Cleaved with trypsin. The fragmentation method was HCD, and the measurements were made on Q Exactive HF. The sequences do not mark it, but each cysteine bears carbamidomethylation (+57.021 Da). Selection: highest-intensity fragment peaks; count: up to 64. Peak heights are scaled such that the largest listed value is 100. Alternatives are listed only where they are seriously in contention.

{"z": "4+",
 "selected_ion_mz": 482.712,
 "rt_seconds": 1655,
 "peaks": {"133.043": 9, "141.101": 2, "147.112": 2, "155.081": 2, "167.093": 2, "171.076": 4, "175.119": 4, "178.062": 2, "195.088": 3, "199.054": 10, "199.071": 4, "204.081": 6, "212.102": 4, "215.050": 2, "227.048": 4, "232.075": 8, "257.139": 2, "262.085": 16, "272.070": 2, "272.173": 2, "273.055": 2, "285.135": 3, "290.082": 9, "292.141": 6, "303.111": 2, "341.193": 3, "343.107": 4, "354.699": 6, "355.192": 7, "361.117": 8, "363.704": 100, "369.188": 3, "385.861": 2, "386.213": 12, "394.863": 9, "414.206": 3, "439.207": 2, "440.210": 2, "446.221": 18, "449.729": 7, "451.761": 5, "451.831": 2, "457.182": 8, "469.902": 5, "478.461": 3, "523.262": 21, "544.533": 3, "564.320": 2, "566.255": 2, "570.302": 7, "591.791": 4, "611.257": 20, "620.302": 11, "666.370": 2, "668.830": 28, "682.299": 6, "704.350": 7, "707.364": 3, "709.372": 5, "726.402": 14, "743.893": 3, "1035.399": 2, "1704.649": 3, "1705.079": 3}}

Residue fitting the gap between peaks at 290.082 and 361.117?
Observed difference: 71.035. Matching residue: alanine (A). Residue mass: 71.037.

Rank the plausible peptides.
CEACAPGHFGDPSRPGGR
Chance of being right: 0.99
Alternative assignments: -

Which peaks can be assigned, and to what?
175.119: y1
386.213: y4
726.402: y7
363.704: y7++
449.729: y9++
523.262: y10++
591.791: y11++
394.863: y11+++
620.302: y12++
668.830: y13++
446.221: y13+++
704.350: y14++
469.902: y14+++
290.082: b2
361.117: b3
369.188: y4-NH3
709.372: y7-NH3
354.699: y7-H2O++
355.192: y7-NH3++
272.070: b2-H2O
343.107: b3-H2O
133.043: a1
262.085: a2
478.461: precursor-NH3++++
155.081: int. PG
167.093: int. GH-CO
195.088: int. GH
204.081: int. AC-CO
212.102: int. PGG
232.075: int. AC
257.139: int. HF-CO
285.135: int. HF
292.141: int. PGH
303.111: int. ACA
341.193: int. PSR
439.207: int. PGHF
457.182: int. HFGD
611.257: int. PGHFGD

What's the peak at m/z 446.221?
The ion y13+++ gives the peak at m/z 446.221; it corresponds to the last 13 residues (PGHFGDPSRPGGR), charge 3+.

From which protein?
Laminin subunit beta-2 (LAMB2, A0A8D0Q8X1), residues 1053 to 1070 (not unique: other genes encoding it, 14).